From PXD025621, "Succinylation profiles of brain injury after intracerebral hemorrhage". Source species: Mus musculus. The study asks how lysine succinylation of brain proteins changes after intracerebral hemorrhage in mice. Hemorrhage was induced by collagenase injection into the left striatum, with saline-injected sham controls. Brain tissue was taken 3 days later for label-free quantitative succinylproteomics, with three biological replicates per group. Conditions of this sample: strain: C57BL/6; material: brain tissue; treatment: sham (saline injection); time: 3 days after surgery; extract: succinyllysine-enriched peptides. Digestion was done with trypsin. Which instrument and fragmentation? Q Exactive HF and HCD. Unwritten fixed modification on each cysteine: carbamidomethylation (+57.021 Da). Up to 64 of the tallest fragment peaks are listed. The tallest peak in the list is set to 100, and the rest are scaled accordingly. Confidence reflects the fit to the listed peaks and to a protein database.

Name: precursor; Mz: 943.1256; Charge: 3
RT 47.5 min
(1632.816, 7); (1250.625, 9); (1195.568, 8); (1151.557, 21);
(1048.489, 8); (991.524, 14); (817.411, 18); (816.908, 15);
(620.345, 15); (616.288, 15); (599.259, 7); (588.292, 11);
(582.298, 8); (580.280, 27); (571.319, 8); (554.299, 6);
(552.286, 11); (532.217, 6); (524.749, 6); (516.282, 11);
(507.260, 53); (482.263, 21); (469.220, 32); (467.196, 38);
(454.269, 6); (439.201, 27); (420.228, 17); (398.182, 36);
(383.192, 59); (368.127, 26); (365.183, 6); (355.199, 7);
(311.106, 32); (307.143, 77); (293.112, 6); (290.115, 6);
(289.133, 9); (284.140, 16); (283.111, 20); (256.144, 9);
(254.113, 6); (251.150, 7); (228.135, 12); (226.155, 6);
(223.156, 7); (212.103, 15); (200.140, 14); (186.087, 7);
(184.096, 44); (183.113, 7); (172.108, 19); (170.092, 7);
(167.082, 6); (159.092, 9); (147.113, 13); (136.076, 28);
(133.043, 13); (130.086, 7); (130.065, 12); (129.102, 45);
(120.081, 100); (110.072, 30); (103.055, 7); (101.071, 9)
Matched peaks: [(147.11, "y1"), (307.14, "y2"), (420.23, "y3"), (507.26, "y4"), (620.35, "y5"), (991.52, "y9"), (1151.56, "y10"), (1250.63, "y11"), (1632.82, "y14"), (816.91, "y14++"), (311.11, "b2"), (368.13, "b3"), (467.20, "b4"), (580.28, "b5"), (1048.49, "b9"), (1195.57, "b10"), (129.10, "y1-H2O"), (130.09, "y1-NH3"), (289.13, "y2-H2O"), (290.12, "y2-NH3"), (516.28, "b5-CH4SO"), (283.11, "a2"), (439.20, "a4"), (552.29, "a5"), (186.09, "internal NA"), (200.14, "internal NL-CO"), (228.14, "internal NL"), (256.14, "internal PW-CO"), (284.14, "internal PW"), (383.19, "internal PGK(succ)"), (398.18, "internal PWN"), (469.22, "internal PWNA"), (482.26, "internal PGK(succ)V"), (616.29, "internal PWNAF"), (120.08, "imm F"), (133.04, "imm C(cam)"), (136.08, "imm Y"), (159.09, "imm W"), (817.41, "y14++ isotope")]
ID: M(ox)YGVLPWNAFPGK(succ)VCGSNLLSICK - 99%
Modifications: oxidation on M1 and succinylation on K13
Elemental formula: C127H195N31O36S3
Intensity explained: 78%
Backbone bonds with an ion: 14 of 23
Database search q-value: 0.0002
Protein match: Myelin proteolipid protein (Plp1, P60202)
Position in protein: 206-229